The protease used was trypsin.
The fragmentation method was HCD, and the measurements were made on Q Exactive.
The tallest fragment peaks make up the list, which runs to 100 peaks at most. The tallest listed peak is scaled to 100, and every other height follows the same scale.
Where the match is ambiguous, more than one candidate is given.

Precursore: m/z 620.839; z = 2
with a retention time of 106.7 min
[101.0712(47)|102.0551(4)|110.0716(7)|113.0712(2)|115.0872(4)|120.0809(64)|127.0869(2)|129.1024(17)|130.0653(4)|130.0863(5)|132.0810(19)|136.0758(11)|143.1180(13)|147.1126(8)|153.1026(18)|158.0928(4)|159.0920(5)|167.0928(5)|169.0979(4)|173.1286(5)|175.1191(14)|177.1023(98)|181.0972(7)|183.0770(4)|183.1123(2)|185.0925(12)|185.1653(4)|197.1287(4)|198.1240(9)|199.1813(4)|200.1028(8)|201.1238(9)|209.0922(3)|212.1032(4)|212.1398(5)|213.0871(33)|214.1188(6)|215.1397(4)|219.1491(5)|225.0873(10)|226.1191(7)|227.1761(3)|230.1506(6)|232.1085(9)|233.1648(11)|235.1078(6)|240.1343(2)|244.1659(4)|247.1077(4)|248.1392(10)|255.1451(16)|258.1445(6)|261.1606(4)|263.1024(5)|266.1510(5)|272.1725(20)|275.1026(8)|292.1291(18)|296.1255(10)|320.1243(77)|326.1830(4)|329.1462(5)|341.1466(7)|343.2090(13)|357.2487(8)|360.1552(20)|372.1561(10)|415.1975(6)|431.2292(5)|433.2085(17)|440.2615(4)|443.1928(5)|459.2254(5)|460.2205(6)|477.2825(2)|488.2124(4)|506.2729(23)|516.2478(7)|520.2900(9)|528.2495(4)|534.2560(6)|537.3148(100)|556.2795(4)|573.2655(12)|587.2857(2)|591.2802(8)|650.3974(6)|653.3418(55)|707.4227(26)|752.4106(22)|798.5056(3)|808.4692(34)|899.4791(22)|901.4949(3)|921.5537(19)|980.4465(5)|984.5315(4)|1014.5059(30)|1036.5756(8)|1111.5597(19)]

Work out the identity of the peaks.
{"120.0809": "imm F", "158.0928": "y1-17", "169.0979": "PA internal", "175.1191": "y1", "177.1023": "a1", "197.1287": "LT-18 internal", "215.1397": "LT internal", "255.1451": "y2-17", "266.1510": "PPA internal", "272.1725": "y2", "292.1291": "a2", "320.1243": "b2", "326.1830": "y3-17", "343.2090": "y3", "415.1975": "b3-18", "433.2085": "b3", "440.2615": "y4", "516.2478": "b4-18", "520.2900": "y5-17", "534.2560": "b4", "537.3148": "y5", "573.2655": "b5-18", "591.2802": "b5", "650.3974": "y6", "707.4227": "y7", "808.4692": "y8", "921.5537": "y9", "1036.5756": "y10"}

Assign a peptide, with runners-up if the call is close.
(+57.02)-FDLTGIPPAPR
Posterior probability: 90%
Runners-up: nothing close

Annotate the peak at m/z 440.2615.
m/z 440.2615 is y4: the last 4 residues (PAPR), charge 1+.

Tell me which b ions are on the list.
b2, b3, b4 and b5.

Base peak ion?
The peak at m/z 537.3148 is y5: the last 5 residues (PPAPR), charge 1+.